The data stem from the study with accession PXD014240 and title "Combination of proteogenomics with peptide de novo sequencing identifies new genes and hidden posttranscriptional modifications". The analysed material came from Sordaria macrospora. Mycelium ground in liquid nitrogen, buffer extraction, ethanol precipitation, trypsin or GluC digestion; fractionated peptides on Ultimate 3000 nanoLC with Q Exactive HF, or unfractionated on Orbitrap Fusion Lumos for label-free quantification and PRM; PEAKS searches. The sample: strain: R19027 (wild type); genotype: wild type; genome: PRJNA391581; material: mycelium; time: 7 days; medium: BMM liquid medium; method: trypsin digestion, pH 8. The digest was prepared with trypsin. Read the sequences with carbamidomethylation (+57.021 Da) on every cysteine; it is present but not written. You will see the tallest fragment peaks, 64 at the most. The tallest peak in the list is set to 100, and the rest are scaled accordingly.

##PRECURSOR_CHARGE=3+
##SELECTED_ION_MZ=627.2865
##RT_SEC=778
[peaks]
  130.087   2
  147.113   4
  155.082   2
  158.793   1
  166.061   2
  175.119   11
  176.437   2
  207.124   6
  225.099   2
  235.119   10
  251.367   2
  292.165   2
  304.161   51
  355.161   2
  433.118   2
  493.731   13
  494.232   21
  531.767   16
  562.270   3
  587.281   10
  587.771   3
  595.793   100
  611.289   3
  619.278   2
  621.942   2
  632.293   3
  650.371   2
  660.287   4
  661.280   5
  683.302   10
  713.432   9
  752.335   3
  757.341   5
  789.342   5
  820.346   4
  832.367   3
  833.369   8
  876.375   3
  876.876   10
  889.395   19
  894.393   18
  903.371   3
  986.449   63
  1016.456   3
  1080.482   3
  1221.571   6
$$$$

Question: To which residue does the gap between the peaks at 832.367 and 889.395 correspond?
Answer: The interval measures 57.028 and matches glycine (G), residue mass 57.021.

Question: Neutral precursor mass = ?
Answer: 1878.838 Da, the result of (m/z minus 1.00728) times 3.

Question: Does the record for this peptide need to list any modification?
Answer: No, none.

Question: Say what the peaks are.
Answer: 175.119 is y1 +R, 304.161 is y2 +E, 632.293 is y5 +NVD, 832.367 is y7 +AE, 889.395 is y8 +G, 986.449 is y9 +P, 493.731 is y9^2, 562.270 is y10^2 +H, 876.375 is y16^2, 660.287 is b6, 757.341 is b7 +P, 894.393 is b8 +H, 155.082 is int PG, 207.124 is int PH-28, 235.119 is int PH, 355.161 is int PGAE, 433.118 is int SDDD

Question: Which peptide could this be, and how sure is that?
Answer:
1) KSDDDVPHPGAENVDER (confidence 0.99)

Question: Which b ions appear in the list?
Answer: b6, b7 and b8.

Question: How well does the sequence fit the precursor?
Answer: A theoretical m/z of 627.2854 puts the error at +1.7 ppm.

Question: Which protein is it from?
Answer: Phospholipid-transporting ATPase (SMACR_05212, A0A8S8ZVQ3), residues 1537 to 1553.

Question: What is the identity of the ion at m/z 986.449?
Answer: What appears at m/z 986.449 is y9, namely the last 9 residues (PGAENVDER), charge 1+.